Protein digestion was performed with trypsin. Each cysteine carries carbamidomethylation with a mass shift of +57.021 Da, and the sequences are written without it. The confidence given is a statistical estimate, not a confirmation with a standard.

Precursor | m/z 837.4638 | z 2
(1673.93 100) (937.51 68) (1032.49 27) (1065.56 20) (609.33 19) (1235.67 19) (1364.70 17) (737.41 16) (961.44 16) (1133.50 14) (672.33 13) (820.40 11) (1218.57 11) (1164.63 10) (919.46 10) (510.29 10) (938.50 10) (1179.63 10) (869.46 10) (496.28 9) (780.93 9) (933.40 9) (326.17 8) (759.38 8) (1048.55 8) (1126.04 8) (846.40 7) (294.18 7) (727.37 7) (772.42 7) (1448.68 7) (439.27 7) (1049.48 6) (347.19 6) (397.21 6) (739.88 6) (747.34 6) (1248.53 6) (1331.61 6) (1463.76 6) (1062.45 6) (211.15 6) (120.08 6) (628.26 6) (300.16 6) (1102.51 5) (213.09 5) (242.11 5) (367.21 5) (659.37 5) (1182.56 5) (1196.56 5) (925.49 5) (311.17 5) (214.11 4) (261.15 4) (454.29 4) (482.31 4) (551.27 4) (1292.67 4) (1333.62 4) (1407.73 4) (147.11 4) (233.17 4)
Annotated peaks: 147.11 (y_1 +K), 294.18 (y_2 +F), 727.37 (y_6), 937.51 (y_8 +PL), 1065.56 (y_9 +Q), 1164.63 (y_10 +V), 1235.67 (y_11 +A), 1364.70 (y_12 +E), 1463.76 (y_13 +V), 780.93 (y_14++ +P), 211.15 (b_2 +LP), 439.27 (b_4 +VE), 510.29 (b_5 +A), 737.41 (b_7 +VQ), 1048.55 (y_9-NH3), 609.33 (y_11-H2O++), 772.42 (y_14-NH3++), 1673.93 (p), 326.17 (int(PVE)), 397.21 (int(PVEA)), 496.28 (int(PVEAV)), 120.08 (imm F), 938.50 (y_8 iso1)
Likeliest peptide: LPVEAVQPLSQAFFK
ID confidence: high, 99%
Could also be: nothing close
Chemical formula: C80H124N18O21
Bond coverage: 10 of 14
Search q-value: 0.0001